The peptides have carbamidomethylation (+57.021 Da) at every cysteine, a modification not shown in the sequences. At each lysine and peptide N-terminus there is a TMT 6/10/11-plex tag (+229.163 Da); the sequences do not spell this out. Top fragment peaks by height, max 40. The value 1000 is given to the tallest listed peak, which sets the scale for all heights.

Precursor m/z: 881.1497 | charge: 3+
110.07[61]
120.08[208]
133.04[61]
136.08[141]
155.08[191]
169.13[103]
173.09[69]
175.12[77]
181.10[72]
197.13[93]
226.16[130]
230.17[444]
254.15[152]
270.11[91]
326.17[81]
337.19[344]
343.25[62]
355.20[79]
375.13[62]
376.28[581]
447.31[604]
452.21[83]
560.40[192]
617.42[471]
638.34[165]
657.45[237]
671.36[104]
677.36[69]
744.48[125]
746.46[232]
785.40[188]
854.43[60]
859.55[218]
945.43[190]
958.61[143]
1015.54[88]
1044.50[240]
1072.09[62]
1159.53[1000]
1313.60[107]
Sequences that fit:
- SGTYFCVDPGVTAVVLEGLAK (almost certain, 99%)
Chemical formula: C114[13C]8H195N25[15N]2O35S
Calculated monoisotopic mass: 2640.4239 Da
Precursor mass error: +1.3 ppm
Cleavages seen: 13 of 20
From protein: Ferredoxin-thioredoxin reductase, catalytic chain (Synpcc7942_1734, Q31MF5)
Protein's organism: Synechococcus elongatus
Order taken from the database: S1-Y4, P9-G10, V11-V14
Marked peaks:
376.28,y1+
447.31,y2+
560.40,y3+
617.42,y4+
746.46,y5+
859.55,y6+
958.61,y7+
638.34,b4+
785.40,b5+
945.43,b6+
1044.50,b7+
1159.53,b8+
1313.60,b10+
155.08,int. PG
173.09,int. TA
254.15,int. PGV
270.11,int. DPG
355.20,int. PGVT
375.13,int. CVD
120.08,immonium F
133.04,immonium C(cam)
136.08,immonium Y
230.17,intact tag

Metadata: The biological material was derived from Synechococcus elongatus PCC 7942 = FACHB-805. Acetone precipitation, TFE-assisted reduction/alkylation, trypsin/LysC digestion, C18 StageTip cleanup, TMT labelling and pooling; nanoLC C18 125-min gradient on Q Exactive HF-X, top-15 HCD DDA. Conditions of this sample: strain: PCC 7942; method: TMT labelling, nanoLC-MS/MS Q Exactive HF-X, HCD DDA; mixed conditions: uninduced, 2 h induced, 4 h induced degron system (3 replicates each). Proteolytic enzyme: trypsin.